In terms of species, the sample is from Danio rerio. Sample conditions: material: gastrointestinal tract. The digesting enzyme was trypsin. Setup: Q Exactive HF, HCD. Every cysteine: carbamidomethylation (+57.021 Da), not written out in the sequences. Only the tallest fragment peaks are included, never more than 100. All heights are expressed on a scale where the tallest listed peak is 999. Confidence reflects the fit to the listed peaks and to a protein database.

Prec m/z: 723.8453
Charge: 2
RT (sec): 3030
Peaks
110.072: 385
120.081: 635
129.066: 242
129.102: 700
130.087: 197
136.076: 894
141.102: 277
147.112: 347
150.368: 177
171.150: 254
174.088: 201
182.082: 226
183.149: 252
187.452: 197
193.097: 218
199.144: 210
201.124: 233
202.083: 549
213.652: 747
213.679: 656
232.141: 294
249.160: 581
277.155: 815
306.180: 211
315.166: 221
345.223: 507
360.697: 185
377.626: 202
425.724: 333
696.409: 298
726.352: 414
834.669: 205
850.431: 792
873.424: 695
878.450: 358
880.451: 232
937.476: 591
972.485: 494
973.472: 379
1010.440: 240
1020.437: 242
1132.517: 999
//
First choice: NSICVFEHDIGR
Estimated probability: 0.99
Elemental formula: C61H95N19O20S
Theoretical neutral mass: 1445.6721 Da
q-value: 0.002
Stretches of unproven order: N1-S2, E7-D9, G11-R12
Assignments:
| m/z | ion |
|---|---|
| 1132.517 | y9 |
| 873.424 | y7 |
| 120.081 | imm. F |
| 202.083 | b2 |
| 345.223 | y3 |
| 972.485 | y8 |
| 726.352 | y6 |
| 110.072 | imm. H |
| 232.141 | y2 |
| 315.166 | b3 |
| 174.088 | a2 |